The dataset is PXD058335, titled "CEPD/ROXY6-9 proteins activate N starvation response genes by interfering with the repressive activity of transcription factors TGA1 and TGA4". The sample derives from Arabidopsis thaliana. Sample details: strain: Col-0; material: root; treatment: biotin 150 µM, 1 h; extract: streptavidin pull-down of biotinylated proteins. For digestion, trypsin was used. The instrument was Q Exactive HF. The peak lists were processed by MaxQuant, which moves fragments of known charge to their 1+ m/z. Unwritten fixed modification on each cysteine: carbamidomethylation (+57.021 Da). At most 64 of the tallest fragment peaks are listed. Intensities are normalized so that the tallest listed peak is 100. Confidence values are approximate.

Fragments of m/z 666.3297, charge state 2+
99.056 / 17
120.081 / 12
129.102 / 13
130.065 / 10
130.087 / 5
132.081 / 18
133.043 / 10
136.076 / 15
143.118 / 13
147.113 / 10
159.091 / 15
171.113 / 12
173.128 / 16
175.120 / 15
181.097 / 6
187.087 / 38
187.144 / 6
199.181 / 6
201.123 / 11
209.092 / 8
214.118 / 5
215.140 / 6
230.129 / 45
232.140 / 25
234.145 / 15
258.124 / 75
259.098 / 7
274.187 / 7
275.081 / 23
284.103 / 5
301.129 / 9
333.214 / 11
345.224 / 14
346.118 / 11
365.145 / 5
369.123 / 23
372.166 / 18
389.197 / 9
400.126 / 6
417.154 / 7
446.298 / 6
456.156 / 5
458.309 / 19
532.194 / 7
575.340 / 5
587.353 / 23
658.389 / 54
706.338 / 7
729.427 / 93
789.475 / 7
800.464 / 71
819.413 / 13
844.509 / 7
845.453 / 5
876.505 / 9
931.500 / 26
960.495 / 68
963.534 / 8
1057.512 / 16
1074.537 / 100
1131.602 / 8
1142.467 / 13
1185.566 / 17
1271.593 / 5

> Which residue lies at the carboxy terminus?
Arginine, written R.

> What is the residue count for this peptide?
The peptide is 12 residues long.

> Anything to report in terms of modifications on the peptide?
No, none.

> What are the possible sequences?
AWNCAAAELLGR
Reliability: 0.99

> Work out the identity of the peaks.
133.043 (Imm-C(cam)); 143.118 (internal-LG-CO); 159.091 (Imm-W); 171.113 (internal-LG); 175.120 (y1); 214.118 (internal-AAA); 230.129 (a2); 232.140 (y2); 258.124 (b2); 275.081 (internal-NC); 301.129 (internal-WN); 345.224 (y3); 346.118 (internal-NCA); 372.166 (b3); 417.154 (internal-NCAA); 458.309 (y4); 532.194 (b4); 587.353 (y5); 658.389 (y6); 729.427 (y7); 800.464 (y8); 960.495 (y9); 1057.512 (y10-NH3); 1074.537 (y10)

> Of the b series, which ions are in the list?
b2, b3 and b4.

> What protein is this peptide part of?
Armadillo repeat-containing protein LFR (LFR, Q9LS90), residues 305 to 316 (shared; other genes: 1).

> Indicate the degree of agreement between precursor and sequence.
The calculated m/z equals 666.3299; accordingly, the error equals -0.3 ppm.

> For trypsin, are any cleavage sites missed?
No missed sites.